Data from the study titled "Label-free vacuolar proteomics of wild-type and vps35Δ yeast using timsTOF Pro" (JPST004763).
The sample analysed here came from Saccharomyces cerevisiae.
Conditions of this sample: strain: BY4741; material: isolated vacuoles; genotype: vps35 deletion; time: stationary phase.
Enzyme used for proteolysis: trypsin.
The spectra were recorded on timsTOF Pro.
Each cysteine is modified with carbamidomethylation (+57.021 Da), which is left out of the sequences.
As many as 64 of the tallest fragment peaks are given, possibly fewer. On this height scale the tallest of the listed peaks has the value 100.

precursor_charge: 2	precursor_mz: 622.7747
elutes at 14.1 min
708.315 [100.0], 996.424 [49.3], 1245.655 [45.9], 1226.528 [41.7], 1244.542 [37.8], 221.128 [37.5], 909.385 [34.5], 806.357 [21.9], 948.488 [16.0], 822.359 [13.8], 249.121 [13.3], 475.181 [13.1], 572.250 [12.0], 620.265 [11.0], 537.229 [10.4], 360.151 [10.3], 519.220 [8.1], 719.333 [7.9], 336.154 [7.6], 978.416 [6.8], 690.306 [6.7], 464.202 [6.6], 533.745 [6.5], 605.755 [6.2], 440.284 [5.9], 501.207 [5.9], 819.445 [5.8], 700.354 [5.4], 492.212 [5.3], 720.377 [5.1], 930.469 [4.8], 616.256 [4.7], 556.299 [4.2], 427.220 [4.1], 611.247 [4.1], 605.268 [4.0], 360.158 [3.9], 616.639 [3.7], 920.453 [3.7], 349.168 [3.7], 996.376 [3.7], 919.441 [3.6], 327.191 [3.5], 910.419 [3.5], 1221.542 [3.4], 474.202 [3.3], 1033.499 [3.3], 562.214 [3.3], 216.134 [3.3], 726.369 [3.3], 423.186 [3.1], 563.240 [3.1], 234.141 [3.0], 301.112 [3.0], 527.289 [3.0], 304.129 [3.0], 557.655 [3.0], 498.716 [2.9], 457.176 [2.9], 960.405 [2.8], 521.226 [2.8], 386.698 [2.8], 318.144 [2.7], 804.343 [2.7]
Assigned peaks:
234.141 → y2
349.168 → y3
464.202 → y4
708.315 → y6
822.359 → y7
909.385 → y8
996.424 → y9
498.716 → y9^2+
572.250 → y10^2+
249.121 → b2
336.154 → b3
423.186 → b4
537.229 → b5
216.134 → y2-H2O
690.306 → y6-H2O
804.343 → y7-H2O
978.416 → y9-H2O
563.240 → y10-H2O^2+
318.144 → b3-H2O
519.220 → b5-H2O
221.128 → a2
1244.542 → precursor
475.181 → int(PFDD)
562.214 → int(PFDDS)
Putative peptide: TFSSNPFDDSK
Estimated confidence: 99%
Formula: C54H77N13O21
Share of listed intensity explained: 57%
Cleavages seen: 8 of 10
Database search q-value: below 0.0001
Species: Saccharomyces cerevisiae
Precursor neutral mass: 1243.535 Da